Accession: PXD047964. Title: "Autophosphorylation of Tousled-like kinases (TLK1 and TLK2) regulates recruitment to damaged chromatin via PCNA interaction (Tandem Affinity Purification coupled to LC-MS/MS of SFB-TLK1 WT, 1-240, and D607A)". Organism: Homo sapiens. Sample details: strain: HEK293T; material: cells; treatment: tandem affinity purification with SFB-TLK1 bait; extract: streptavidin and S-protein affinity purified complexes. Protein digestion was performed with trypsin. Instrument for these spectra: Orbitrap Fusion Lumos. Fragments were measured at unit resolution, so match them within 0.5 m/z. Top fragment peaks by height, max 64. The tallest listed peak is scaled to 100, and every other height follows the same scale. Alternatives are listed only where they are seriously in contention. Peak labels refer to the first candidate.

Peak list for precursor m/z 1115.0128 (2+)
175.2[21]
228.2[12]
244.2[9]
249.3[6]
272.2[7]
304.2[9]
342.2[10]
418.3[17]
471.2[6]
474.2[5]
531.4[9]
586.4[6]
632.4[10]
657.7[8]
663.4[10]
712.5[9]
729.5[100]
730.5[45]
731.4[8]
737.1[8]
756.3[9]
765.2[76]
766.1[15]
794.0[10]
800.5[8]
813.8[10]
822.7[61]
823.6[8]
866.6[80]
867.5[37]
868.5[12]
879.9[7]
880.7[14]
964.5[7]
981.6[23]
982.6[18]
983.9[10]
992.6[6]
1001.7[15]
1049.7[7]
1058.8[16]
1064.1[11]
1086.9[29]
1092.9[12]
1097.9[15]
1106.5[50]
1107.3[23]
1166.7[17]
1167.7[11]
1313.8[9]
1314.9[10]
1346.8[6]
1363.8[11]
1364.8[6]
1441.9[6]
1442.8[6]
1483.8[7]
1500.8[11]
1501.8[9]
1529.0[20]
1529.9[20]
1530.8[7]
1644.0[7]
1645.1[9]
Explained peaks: 175.2: y1 | 228.2: b2 | 304.2: y2 | 342.2: b3 | 418.3: y3 | 471.2: b4 | 531.4: y4 | 586.4: b5 | 632.4: y5 | 712.5: y6-NH3 | 729.5: y6 | 730.5: y6 iso1 | 765.2: y12(2+) | 822.7: y13(2+) | 866.6: y7 | 867.5: y7 iso1 | 879.9: y14(2+) | 964.5: y8-NH3 | 981.6: y8 | 982.6: y8 iso1 | 992.6: y16-H2O(2+) | 1001.7: y16(2+) | 1049.7: y17-H2O(2+) | 1058.8: y17(2+) | 1106.5: precursor-H2O(2+) | 1167.7: y9 | 1314.9: y10 | 1346.8: b11-NH3 | 1442.8: y11 | 1483.8: b12-NH3 | 1500.8: b12 | 1501.8: b12 iso1 | 1644.0: y13 | 1645.1: y13 iso1
Ranking:
1. INNEDNSQFK[Carboxymethyl]DHPTLNER | 75%
Precursor neutral mass: 2228.011 Da